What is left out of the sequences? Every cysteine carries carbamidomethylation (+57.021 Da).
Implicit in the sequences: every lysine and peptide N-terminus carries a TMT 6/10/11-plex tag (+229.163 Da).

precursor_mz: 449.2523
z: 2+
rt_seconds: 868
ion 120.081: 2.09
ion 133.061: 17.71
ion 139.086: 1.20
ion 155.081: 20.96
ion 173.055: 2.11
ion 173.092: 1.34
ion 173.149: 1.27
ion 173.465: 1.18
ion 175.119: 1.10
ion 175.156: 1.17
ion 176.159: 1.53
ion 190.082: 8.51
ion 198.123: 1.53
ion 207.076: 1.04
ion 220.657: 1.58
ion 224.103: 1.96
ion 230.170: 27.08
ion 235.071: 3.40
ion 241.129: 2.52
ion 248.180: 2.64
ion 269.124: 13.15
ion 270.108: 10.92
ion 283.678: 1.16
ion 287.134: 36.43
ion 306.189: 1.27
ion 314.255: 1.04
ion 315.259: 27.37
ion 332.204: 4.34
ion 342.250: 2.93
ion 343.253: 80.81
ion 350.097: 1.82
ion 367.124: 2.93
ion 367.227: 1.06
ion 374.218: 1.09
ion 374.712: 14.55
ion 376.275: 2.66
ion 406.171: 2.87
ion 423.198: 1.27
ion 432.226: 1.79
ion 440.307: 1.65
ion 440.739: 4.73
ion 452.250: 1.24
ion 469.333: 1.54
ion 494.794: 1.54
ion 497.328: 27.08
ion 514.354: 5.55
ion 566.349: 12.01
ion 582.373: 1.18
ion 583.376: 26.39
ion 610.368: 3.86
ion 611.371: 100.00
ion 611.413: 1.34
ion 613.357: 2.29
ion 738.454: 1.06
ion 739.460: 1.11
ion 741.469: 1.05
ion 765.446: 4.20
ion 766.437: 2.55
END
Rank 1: IPGNPGN
Est. probability: 99%
Runners-up: -
Molecular formula: C36[13C]4H65N10[15N]O12 | Error: -2.0 ppm | Share of listed intensity explained: 80% | Bonds covered: 6 of 6 | Protein match: Glucanase (CTHT_0031000, G0S477) | Species: Chaetomium thermophilum | Specificity: one end was not made by the enzyme
Peak assignments: y1 at 133.061, int. PG at 155.081, y2-NH3 at 173.055, y2 at 190.082, cleaved tag at 230.170, y3-H2O at 269.124, y3-NH3 at 270.108, y3 at 287.134, a1 at 315.259, b1 at 343.253, int. PGNPG at 423.198, b2 at 440.307, prec-NH3++ at 440.739, a3 at 469.333, b3 at 497.328, a4 at 583.376, b4 at 611.371, b6 at 765.446

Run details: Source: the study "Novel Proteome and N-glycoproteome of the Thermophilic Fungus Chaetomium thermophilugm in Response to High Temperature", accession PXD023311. The sample under study is from Thermochaetoides thermophila. Conditions of this sample: strain: CGMCC 3.17990; material: mycelium; medium: CCM medium; time: 3 days growth; temperature: 30, 50 and 55 °C mixed in one TMT set; fraction: 3. The peptides result from digestion with trypsin. Mass spectrometer Q Exactive Plus, fragmentation HCD.